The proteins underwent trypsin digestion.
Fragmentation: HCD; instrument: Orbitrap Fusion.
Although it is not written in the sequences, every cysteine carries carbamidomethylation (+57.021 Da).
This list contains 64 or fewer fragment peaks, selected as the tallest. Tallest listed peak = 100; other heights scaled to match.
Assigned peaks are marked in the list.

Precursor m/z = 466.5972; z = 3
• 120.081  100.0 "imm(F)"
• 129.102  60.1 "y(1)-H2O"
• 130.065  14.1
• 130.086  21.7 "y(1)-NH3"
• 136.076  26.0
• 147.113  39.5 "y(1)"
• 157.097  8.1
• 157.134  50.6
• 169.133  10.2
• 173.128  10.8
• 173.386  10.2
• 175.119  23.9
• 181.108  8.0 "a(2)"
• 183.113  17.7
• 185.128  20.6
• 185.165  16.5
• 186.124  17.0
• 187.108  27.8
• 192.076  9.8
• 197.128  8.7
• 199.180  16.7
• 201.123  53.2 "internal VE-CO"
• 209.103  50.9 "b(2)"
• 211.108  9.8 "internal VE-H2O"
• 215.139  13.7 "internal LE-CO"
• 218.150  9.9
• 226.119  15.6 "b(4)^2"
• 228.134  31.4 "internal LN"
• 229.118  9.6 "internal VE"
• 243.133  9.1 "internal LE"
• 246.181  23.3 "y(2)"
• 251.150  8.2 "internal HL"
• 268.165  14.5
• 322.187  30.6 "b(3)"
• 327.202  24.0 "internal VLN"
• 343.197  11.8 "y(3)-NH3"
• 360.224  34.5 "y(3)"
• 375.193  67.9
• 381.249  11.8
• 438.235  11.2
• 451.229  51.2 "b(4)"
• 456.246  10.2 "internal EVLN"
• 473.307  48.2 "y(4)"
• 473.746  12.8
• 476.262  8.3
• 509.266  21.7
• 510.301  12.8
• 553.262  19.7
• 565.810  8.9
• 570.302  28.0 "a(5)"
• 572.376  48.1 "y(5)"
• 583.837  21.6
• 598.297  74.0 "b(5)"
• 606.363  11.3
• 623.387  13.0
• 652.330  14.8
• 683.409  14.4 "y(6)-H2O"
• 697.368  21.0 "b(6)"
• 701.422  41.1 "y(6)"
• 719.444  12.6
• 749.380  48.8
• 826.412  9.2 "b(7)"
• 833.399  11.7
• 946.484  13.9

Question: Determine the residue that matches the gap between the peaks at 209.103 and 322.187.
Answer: Spacing 113.084 -> leucine or isoleucine (L/I), residue mass 113.084.

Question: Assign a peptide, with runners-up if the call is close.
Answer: AHLEFVEVLNVK, 99%
Apparently also in the isolation window: KNPLGLIIALDENKEAK, 4+, precursor 467.27. Ions: 218.150 y(2) | 510.301 b(5) | 623.387 b(6) | 833.399 y(7) | 946.484 y(8)